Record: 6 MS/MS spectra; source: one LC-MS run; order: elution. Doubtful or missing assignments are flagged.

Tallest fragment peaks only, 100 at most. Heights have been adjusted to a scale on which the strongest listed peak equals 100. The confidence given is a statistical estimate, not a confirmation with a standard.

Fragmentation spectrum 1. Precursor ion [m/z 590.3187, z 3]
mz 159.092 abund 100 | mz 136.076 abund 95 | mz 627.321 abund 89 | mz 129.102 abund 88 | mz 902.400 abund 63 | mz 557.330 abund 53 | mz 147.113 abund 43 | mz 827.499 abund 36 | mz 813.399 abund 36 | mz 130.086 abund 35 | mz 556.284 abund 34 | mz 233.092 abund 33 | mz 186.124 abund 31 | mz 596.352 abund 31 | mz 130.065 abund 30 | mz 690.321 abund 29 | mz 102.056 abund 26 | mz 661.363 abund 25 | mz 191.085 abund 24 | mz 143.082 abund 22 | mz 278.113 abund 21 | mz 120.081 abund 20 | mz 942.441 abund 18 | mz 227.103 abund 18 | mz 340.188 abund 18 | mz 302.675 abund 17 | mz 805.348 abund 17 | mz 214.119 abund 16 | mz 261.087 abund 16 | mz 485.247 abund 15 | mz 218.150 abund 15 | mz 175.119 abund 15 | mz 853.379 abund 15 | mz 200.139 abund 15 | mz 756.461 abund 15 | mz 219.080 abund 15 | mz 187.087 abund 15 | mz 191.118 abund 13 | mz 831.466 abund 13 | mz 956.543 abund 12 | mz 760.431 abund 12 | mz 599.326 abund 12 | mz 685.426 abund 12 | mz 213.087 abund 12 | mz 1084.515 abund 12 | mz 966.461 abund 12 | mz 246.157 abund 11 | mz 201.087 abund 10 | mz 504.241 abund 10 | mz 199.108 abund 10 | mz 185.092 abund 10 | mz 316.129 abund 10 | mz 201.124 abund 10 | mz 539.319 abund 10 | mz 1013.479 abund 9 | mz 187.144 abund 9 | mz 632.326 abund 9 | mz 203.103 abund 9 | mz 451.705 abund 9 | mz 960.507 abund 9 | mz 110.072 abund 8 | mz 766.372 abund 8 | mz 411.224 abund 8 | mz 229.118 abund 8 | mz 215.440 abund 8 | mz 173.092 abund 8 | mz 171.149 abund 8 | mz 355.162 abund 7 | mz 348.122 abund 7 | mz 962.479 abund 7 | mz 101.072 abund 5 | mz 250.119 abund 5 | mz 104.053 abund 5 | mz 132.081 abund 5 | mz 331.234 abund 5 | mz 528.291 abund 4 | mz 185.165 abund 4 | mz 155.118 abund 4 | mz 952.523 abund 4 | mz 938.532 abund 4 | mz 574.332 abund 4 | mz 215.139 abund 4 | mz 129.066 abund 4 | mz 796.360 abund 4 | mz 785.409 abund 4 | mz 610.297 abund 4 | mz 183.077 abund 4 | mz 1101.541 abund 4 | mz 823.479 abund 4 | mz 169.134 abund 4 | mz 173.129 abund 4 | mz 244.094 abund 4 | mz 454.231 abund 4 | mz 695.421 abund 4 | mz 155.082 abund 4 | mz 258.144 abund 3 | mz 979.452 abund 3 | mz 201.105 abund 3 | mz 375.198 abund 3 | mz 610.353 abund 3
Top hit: RAEQAAWEAAKPELAK
Confidence in the match: 0.75
Also possible: another sequence or form 0.25
Peak identities:
- 147.113: y(1)
- 218.150: y(2)
- 331.234: y(3)
- 557.330: y(5)
- 685.426: y(6)
- 756.461: y(7)
- 827.499: y(8)
- 956.543: y(9)
- 485.247: b(4)
- 556.284: b(5)
- 627.321: b(6)
- 813.399: b(7)
- 942.441: b(8)
- 1013.479: b(9)
- 1084.515: b(10)
- 129.102: y(1)-H2O
- 130.086: y(1)-NH3
- 200.139: y(2)-H2O
- 201.124: y(2)-NH3
- 539.319: y(5)-H2O
- 938.532: y(9)-H2O
- 610.297: b(6)-NH3
- 528.291: a(5)
- 599.326: a(6)
- 785.409: a(7)
- 340.188: int. PEL
- 411.224: int. PELA
- 101.072: immonium Q
- 102.056: immonium E
- 159.092: immonium W

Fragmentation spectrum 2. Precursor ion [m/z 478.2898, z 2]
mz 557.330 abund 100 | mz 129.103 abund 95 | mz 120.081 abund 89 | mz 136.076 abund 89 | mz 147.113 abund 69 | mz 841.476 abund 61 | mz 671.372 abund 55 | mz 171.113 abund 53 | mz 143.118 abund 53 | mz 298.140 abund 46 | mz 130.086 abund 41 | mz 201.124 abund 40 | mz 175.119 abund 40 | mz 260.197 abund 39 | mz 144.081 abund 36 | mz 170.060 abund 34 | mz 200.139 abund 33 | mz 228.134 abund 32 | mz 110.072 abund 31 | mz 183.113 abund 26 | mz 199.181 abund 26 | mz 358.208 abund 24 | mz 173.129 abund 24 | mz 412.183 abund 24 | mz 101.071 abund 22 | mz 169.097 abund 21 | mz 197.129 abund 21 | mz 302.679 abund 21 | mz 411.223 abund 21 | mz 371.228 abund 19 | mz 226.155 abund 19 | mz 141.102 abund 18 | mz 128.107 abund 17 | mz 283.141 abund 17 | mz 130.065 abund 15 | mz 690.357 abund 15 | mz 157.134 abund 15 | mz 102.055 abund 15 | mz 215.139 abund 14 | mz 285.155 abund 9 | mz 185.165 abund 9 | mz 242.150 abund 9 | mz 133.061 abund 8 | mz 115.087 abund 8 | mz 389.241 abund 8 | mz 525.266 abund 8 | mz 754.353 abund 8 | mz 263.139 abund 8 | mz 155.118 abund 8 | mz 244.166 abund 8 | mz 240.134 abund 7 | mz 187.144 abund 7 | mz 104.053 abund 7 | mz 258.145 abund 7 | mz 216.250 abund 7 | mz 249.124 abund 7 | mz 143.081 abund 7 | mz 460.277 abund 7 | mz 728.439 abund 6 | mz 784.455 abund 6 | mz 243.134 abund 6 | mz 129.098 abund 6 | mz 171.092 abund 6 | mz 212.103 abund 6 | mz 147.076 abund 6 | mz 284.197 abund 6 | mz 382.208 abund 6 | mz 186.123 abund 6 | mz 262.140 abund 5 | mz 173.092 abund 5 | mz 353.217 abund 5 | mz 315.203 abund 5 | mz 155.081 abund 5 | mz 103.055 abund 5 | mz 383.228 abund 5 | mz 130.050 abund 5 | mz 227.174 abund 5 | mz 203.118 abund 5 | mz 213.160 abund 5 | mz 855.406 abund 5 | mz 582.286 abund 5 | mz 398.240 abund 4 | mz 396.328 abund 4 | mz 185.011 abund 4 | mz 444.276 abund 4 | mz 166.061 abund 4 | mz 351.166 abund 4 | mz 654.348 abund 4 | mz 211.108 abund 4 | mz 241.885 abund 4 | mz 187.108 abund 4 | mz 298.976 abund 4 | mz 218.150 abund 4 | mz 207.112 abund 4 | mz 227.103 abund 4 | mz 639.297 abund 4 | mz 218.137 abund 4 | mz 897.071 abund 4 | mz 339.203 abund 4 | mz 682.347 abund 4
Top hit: LGINPAEIK at M+1
Confidence in the match: 0.99
Theoretical neutral mass: 953.5546 Da
Bonds covered: 8 of 8
Peak identities:
- 147.113: y(1)
- 260.197: y(2)
- 389.241: y(3)
- 460.277: y(4)
- 557.330: y(5)
- 671.372: y(6)
- 784.455: y(7)
- 841.476: y(8)
- 171.113: b(2)
- 284.197: b(3)
- 398.240: b(4)
- 129.103: y(1)-H2O
- 130.086: y(1)-NH3
- 371.228: y(3)-H2O
- 654.348: y(6)-NH3
- 143.118: a(2)
- 283.141: int. NPA
- 285.155: int. GIN
- 298.140: int. PAE
- 382.208: int. GINP
- 411.223: int. PAEI
- 412.183: int. NPAE
- 102.055: immonium E

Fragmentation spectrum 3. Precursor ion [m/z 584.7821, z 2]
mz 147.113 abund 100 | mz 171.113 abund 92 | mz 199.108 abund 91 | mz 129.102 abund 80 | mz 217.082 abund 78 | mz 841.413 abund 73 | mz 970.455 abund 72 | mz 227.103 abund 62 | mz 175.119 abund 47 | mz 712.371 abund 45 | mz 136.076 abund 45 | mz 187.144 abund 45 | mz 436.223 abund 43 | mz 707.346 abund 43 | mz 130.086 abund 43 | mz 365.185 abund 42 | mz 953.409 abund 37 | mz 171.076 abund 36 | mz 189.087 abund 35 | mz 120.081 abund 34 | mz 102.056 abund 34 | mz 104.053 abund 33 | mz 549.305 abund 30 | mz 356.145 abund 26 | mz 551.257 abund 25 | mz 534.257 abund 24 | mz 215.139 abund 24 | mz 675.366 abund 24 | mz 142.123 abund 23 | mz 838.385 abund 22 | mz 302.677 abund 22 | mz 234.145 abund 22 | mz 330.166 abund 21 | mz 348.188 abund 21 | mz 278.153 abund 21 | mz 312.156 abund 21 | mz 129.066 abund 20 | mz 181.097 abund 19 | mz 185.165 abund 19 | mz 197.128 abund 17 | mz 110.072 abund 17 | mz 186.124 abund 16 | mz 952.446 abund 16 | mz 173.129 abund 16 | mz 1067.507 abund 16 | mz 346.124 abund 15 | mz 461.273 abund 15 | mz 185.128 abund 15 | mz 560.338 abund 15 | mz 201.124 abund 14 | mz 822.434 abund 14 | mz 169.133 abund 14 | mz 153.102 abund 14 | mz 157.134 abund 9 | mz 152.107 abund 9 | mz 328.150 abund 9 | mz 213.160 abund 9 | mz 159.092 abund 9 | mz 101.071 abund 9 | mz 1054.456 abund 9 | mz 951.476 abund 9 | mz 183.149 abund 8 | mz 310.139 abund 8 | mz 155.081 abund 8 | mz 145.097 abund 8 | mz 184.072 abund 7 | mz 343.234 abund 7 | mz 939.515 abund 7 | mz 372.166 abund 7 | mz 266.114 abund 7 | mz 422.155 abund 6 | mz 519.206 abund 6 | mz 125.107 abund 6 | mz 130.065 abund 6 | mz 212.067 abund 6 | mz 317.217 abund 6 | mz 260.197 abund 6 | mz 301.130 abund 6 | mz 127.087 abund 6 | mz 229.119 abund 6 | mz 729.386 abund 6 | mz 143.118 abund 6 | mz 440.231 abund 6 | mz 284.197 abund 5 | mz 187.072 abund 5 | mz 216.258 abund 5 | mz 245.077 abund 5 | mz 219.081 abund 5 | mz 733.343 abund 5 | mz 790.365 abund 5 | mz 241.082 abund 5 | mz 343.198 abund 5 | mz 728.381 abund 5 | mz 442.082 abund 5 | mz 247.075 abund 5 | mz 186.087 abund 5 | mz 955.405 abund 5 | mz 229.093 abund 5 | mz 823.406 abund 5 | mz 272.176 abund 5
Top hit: LTDMGVNFDR at M+1
Confidence in the match: 0.99
Theoretical neutral mass: 1166.5390 Da
Bonds covered: 6 of 9
Peak identities:
- 175.119: y(1)
- 551.257: y(4)
- 707.346: y(6)
- 838.385: y(7)
- 953.409: y(8)
- 1054.456: y(9)
- 215.139: b(2)
- 330.166: b(3)
- 197.128: b(2)-H2O
- 312.156: b(3)-H2O
- 187.144: a(2)
- 104.053: immonium M
- 120.081: immonium F

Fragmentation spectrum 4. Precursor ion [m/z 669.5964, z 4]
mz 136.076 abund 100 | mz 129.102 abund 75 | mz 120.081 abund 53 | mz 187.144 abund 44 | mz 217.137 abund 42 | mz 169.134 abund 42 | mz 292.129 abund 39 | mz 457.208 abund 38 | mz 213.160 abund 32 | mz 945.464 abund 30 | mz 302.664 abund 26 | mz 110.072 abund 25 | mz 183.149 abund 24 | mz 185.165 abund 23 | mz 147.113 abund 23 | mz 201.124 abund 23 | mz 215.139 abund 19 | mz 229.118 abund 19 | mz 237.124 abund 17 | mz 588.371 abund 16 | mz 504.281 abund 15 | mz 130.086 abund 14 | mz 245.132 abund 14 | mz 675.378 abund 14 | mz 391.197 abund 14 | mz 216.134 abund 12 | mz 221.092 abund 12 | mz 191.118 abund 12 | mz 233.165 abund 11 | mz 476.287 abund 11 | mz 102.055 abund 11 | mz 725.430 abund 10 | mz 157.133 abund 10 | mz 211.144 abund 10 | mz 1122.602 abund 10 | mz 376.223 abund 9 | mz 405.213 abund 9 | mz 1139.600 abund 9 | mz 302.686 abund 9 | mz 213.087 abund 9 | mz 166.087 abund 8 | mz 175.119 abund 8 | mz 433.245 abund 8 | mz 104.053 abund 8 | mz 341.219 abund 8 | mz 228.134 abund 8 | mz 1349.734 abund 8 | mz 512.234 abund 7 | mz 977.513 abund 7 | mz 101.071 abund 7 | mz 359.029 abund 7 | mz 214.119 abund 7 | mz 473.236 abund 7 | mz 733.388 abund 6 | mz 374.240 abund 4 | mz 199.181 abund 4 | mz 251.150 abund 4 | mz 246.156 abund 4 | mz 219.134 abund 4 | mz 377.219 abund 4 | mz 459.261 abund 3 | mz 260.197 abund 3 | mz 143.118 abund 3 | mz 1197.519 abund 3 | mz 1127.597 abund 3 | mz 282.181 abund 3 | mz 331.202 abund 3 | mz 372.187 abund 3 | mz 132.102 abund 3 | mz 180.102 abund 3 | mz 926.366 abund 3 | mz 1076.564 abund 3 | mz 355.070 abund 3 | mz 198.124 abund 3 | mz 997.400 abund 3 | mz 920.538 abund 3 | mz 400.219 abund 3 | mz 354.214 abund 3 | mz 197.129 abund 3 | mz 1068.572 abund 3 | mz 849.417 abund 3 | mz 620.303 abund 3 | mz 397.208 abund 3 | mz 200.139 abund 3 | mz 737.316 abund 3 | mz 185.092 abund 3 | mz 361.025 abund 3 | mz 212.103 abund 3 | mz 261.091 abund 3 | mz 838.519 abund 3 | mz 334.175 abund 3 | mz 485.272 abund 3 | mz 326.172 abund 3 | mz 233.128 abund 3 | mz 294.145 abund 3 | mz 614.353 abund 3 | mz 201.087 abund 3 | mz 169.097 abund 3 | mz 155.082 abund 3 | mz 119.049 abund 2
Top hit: IMENGHEDLASKPIADDIHTLNLK at M+1
Confidence in the match: 0.99
Theoretical neutral mass: 2673.3432 Da
Bonds covered: 12 of 23
Peak identities:
- 147.113: y(1)
- 260.197: y(2)
- 374.240: y(3)
- 588.371: y(5)
- 725.430: y(6)
- 838.519: y(7)
- 1068.572: y(9)
- 1139.600: y(10)
- 1349.734: y(12)
- 675.378: y(12)(2+)
- 245.132: b(2)
- 926.366: b(8)
- 1197.519: b(11)
- 129.102: y(1)-H2O
- 130.086: y(1)-NH3
- 354.214: y(6)-H2O(2+)
- 217.137: a(2)
- 102.055: immonium E
- 104.053: immonium M
- 110.072: immonium H

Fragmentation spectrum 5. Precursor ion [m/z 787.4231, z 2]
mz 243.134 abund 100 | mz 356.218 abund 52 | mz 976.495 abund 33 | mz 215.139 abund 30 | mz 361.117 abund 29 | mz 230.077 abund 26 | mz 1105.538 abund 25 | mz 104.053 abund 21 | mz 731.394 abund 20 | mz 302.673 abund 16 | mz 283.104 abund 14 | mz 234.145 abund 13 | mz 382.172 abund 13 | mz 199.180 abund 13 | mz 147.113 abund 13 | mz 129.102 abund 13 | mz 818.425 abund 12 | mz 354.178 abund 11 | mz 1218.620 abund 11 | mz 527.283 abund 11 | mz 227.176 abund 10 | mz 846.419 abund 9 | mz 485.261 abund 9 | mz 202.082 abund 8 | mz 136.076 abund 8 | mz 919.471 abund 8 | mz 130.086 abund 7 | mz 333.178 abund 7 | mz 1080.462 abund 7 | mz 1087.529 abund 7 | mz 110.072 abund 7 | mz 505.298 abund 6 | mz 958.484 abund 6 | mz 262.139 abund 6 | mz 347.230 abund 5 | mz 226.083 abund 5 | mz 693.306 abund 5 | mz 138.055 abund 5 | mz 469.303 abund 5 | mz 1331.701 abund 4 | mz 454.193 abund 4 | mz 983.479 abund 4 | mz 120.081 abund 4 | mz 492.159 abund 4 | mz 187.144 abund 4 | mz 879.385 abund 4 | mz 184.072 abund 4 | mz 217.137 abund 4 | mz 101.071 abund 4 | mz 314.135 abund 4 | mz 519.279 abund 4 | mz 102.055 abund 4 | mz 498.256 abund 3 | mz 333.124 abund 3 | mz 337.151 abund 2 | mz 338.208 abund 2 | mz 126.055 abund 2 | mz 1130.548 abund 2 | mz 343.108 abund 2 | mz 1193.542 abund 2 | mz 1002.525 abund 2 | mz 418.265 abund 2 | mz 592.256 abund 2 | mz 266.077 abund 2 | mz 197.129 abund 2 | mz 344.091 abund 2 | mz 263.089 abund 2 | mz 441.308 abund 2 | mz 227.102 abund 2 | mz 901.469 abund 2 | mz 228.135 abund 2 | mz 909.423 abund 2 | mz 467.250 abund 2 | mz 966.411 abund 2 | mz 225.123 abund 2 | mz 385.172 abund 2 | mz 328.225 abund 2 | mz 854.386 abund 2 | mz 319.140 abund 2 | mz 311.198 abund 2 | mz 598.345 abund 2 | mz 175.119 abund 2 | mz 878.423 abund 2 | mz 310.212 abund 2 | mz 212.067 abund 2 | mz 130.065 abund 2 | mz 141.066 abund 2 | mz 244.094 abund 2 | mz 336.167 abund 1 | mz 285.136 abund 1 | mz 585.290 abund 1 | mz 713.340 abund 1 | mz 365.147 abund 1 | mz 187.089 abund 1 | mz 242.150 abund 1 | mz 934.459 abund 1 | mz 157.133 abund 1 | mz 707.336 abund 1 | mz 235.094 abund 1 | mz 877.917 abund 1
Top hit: not identified

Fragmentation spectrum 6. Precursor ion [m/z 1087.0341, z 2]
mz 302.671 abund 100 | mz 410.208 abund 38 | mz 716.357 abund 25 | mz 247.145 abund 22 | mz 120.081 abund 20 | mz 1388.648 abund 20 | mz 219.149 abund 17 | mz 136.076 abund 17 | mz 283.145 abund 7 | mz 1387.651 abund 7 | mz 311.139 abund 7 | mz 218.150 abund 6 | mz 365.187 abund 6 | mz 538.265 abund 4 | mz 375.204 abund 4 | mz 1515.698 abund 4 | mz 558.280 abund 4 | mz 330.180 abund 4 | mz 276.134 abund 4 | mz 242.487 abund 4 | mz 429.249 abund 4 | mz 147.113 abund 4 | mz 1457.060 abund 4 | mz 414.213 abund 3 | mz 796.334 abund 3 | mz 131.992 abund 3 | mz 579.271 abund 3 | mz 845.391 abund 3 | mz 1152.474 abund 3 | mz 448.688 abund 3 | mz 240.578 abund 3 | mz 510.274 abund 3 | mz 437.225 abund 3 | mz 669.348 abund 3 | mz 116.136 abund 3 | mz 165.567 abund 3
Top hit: FVYFVGAPTGWTEPSEANAK at M+2
Confidence in the match: 0.90
Theoretical neutral mass: 2170.0371 Da
Bonds covered: 7 of 19
Peak identities:
- 147.113: y(1)
- 218.150: y(2)
- 716.357: y(7)
- 1387.651: y(13)
- 1515.698: y(15)
- 247.145: b(2)
- 410.208: b(3)
- 219.149: a(2)
- 283.145: int. YF-CO
- 311.139: int. YF
- 375.204: int. FVGA
- 120.081: immonium F
- 136.076: immonium Y
- 1388.648: y(13)+i

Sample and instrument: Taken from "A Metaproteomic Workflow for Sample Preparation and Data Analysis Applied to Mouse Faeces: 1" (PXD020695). Methodological study of metaproteomics on mouse faeces, assessing sample preparation (with or without low speed centrifugation to remove debris) and data analysis strategies such as metagenome-derived versus single-organism databases and one- versus two-step searches. Metaproteome results are compared with metagenome taxonomy and function. Faecal microbial cells extracted in phosphate/Tween buffer, SDS lysis with bead beating, acetone/methanol precipitation, LysC/trypsin digestion, C18 StageTips; EASY-nLC 1200 with 20 cm C18 column, 113 min gradient, Q Exactive HF top-12 DDA with HCD. Sample details: organism: mouse gut metagenome; material: faeces. Peptides were produced with trypsin as the protease. Tandem mass spectra were obtained on Q Exactive HF by means of HCD fragmentation.